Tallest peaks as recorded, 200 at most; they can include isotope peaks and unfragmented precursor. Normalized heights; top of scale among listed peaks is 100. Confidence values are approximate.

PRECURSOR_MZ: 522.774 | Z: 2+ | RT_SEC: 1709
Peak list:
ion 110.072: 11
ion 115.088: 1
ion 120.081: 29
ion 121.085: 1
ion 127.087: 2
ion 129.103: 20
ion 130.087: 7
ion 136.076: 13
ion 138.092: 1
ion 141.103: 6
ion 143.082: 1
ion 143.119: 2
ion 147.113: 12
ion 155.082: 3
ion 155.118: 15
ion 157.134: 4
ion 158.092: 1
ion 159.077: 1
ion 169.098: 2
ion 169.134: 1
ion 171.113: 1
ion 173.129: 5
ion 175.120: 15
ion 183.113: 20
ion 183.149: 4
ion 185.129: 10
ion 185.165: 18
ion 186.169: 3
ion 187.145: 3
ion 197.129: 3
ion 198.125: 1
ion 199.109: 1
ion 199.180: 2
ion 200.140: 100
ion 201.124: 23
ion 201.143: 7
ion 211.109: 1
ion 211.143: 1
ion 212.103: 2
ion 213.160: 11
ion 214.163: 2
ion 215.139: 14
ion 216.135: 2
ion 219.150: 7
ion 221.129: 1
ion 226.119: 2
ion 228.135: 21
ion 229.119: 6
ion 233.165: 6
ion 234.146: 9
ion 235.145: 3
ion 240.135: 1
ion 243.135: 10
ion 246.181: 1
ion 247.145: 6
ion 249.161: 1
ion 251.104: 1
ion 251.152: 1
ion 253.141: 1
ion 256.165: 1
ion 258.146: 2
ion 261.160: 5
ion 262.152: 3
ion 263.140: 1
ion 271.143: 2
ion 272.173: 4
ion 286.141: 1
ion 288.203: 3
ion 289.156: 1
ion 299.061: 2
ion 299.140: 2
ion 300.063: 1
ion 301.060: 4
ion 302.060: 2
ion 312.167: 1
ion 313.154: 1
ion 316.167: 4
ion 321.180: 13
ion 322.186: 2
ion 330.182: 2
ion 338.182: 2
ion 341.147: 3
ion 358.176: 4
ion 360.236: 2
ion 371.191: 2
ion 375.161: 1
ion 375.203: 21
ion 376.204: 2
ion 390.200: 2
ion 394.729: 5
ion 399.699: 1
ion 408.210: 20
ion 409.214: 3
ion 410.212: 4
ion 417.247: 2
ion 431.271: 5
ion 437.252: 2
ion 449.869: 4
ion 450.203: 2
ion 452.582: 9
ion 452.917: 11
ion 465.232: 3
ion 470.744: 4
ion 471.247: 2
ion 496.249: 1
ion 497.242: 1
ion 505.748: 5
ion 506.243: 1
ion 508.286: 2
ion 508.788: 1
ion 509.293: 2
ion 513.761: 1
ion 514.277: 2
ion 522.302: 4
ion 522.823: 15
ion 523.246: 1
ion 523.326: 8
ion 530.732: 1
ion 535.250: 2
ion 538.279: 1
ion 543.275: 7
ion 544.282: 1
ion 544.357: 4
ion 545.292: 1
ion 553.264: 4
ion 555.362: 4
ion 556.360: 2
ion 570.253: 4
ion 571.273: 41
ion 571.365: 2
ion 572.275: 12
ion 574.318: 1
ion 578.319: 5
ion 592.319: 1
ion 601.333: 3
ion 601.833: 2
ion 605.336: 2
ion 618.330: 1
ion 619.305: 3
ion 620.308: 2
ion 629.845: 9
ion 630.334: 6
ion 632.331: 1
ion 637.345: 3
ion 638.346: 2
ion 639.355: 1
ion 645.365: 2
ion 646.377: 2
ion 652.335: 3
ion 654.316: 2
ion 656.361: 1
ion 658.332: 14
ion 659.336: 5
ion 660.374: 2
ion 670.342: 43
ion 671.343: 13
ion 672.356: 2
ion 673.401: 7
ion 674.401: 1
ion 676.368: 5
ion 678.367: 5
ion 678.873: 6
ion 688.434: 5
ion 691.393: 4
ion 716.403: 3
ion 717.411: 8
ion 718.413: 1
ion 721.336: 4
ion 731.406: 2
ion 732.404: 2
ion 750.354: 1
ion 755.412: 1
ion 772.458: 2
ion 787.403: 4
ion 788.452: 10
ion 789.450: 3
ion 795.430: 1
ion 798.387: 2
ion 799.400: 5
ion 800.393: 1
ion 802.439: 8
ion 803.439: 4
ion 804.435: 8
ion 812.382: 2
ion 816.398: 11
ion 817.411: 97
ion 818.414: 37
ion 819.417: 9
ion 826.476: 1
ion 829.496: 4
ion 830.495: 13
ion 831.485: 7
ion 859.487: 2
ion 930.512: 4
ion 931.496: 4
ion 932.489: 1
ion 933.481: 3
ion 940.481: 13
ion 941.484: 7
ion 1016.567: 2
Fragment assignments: {"200.140": "a2", "817.411": "y7", "670.342": "y6", "571.273": "y5", "818.414": "y7 isotope", "120.081": "F immonium", "375.203": "b3", "228.135": "b2", "408.210": "y4", "129.103": "y1-H2O", "321.180": "y3", "136.076": "Y immonium", "671.343": "y6 isotope", "572.275": "y5 isotope", "147.113": "y1", "819.417": "y7 2nd isotope", "234.146": "y2", "201.143": "a2 isotope", "130.087": "y1-NH3", "219.150": "internal-FV-CO", "247.145": "internal-FV", "233.165": "internal-LF-CO", "799.400": "y7-H2O", "261.160": "internal-LF", "553.264": "y5-H2O", "358.176": "b3-NH3", "410.212": "internal-FVY", "652.335": "y6-H2O", "409.214": "y4 isotope", "235.145": "internal-VY-CO", "216.135": "y2-H2O", "376.204": "b3 isotope", "322.186": "y3 isotope", "390.200": "y4-H2O", "263.140": "internal-VY", "211.109": "b2-NH3", "286.141": "y5^2", "497.242": "internal-FVYS", "121.085": "F immonium isotope", "251.104": "internal-YS"}
Proposed sequence: NLFVYSSSK (prob. 99%)
PTMs: none; Calculated mass: 1043.5288 Da; Matched intensity: 48%; Bonds covered: 7 of 8; From protein: Serine/threonine-protein phosphatase 2A 55 kDa regulatory subunit B gamma isoform (PPP2R2C, Q9Y2T4); Species: Homo sapiens; Residues the ladder does not order: N1-L2

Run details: Sample from Homo sapiens. Dissociation method: HCD.